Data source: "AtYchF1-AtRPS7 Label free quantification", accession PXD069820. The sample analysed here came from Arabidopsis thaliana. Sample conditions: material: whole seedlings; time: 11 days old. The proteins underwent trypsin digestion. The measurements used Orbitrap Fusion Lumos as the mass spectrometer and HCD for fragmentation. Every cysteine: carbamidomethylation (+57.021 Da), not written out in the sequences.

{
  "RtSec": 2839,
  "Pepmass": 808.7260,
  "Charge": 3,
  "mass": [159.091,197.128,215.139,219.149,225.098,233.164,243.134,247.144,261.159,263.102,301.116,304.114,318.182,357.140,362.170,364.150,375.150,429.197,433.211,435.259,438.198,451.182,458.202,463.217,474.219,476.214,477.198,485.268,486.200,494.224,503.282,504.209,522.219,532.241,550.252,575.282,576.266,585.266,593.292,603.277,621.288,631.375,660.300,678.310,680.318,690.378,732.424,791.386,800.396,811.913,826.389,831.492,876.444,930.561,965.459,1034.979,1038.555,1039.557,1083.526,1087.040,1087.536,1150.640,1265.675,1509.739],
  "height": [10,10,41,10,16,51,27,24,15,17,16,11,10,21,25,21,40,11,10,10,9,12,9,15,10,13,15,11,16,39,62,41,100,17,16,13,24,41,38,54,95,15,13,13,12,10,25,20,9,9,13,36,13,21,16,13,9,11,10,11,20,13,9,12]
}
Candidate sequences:
1. ELLGCSIADGSDKINGTCSWIK, 0.60
2. something else, 0.40
Neutral mass: 2423.156 Da
Marked peaks:
- 965.459: y8
- 826.389: y15 2+
- 1034.979: y19 2+
- 243.134: b2
- 660.300: b6
- 474.219: y8-H2O 2+
- 215.139: a2
- 159.091: immonium W